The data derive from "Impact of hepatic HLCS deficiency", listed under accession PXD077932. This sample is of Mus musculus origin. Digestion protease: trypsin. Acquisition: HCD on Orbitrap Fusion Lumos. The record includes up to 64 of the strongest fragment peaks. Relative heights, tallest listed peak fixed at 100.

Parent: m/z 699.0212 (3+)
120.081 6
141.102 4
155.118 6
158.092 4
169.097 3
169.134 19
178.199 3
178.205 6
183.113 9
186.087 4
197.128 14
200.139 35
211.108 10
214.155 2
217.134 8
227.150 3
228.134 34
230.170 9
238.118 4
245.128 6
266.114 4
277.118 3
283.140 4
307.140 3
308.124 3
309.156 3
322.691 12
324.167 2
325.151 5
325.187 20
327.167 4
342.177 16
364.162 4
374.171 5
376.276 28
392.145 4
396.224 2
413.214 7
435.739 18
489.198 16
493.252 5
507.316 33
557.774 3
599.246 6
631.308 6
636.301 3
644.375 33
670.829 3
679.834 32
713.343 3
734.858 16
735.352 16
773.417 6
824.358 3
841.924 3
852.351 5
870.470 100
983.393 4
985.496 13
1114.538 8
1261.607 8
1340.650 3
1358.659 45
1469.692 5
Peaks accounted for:
| m/z | ion |
|---|---|
| 120.081 | immonium F |
| 141.102 | internal-AP-CO |
| 158.092 | internal-NA-CO |
| 169.097 | internal-AP |
| 169.134 | internal-PV-CO |
| 186.087 | internal-NA |
| 197.128 | internal-PV |
| 200.139 | a2+ |
| 211.108 | b2-NH3+ |
| 217.134 | internal-PF-CO |
| 228.134 | b2+ |
| 230.170 | cleaved tag |
| 245.128 | internal-PF |
| 277.118 | internal-FE |
| 283.140 | internal-NAP |
| 322.691 | y3++ |
| 324.167 | b3-H2O+ |
| 325.151 | b3-NH3+ |
| 325.187 | internal-PVQ |
| 342.177 | b3+ |
| 364.162 | internal-PEH |
| 374.171 | internal-PFE |
| 376.276 | y1+ |
| 392.145 | internal-FED |
| 396.224 | internal-LNAP |
| 413.214 | b4+ |
| 435.739 | y5++ |
| 489.198 | internal-PFED |
| 493.252 | y6++ |
| 507.316 | y2+ |
| 557.774 | y7++ |
| 631.308 | y8++ |
| 644.375 | y3+ |
| 670.829 | y9-H2O++ |
| 679.834 | y9++ |
| 734.858 | y10-H2O++ |
| 735.352 | y10-NH3++ |
| 773.417 | y4+ |
| 841.924 | y12++ |
| 870.470 | y5+ |
| 985.496 | y6+ |
| 1114.538 | y7+ |
| 1261.607 | y8+ |
| 1340.650 | y9-H2O+ |
| 1358.659 | y9+ |
| 1469.692 | y10-NH3+ |
Rank 1: NLNAPVQPFEDPEHMK(+229.16) 99%
Elemental formula: C90[13C]4H144N23[15N]O28S
Monoisotopic mass: 2094.0407 Da
Bond coverage: 12 of 15
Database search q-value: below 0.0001
Protein: Prolow-density lipoprotein receptor-related protein 1 (Lrp1, Q91ZX7)
Taxon: Mus musculus